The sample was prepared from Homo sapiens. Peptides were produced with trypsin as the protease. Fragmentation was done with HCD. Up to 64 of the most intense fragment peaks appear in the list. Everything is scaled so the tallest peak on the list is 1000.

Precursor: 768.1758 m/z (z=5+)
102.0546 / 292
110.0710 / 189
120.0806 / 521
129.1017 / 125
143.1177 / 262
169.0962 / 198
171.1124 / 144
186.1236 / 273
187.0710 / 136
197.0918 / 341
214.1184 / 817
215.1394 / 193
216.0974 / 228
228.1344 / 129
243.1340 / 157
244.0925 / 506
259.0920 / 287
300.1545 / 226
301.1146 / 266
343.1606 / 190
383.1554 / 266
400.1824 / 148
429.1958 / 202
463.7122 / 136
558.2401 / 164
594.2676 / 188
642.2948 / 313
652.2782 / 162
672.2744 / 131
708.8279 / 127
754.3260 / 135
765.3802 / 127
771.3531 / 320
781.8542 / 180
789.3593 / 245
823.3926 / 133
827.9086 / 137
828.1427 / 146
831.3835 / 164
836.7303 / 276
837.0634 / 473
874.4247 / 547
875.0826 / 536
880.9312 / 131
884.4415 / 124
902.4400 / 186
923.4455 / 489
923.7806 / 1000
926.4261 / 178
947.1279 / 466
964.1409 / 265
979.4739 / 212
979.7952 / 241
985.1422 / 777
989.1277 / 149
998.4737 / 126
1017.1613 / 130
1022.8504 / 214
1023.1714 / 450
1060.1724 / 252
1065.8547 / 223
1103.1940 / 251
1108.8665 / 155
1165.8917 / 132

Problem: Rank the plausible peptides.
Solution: VNEGLEEINAFLTDHHKEVVFLDFNHFYGM[Oxidation]QK (almost certain, 99%)

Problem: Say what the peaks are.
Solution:
102.0546	imm. E
110.0710	imm. H
120.0806	imm. F
129.1017	y1-18
143.1177	int. GL-28
171.1124	int. GL
186.1236	a2
187.0710	int. EG
197.0918	b2-17
214.1184	b2
215.1394	int. LT
216.0974	int. NE-28
228.1344	int. IN
243.1340	int. LE
244.0925	int. NE
259.0920	int. EE
300.1545	int. EGL
301.1146	int. NEG
343.1606	b3
383.1554	b4-17
400.1824	b4
429.1958	int. EGLE
463.7122	y7^2
594.2676	y9^2
642.2948	y5
754.3260	b7-17
771.3531	b7
781.8542	y12^2
789.3593	y6
831.3835	y13^2
836.7303	y20^3
837.0634	y20^3+i
874.4247	y21^3
880.9312	y14^2
884.4415	b8
923.4455	y22^3
923.7806	y22^3+i
926.4261	y7
947.1279	y23^3
985.1422	y24^3
998.4737	b9
1065.8547	b27^3
1108.8665	y27^3

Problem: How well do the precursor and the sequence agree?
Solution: Expected m/z 768.1734; deviation +3.2 ppm.

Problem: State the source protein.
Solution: PI-PLC X domain-containing protein 3 (PLCXD3, Q63HM9), residues 121 to 152.

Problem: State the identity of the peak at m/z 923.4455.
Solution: At m/z 923.4455: y22^3, corresponding to the last 22 residues (FLTDHHKEVVFLDFNHFYGMQK), charge 3+.

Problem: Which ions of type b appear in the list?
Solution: b2, b3, b4, b7, b8, b9 and b27.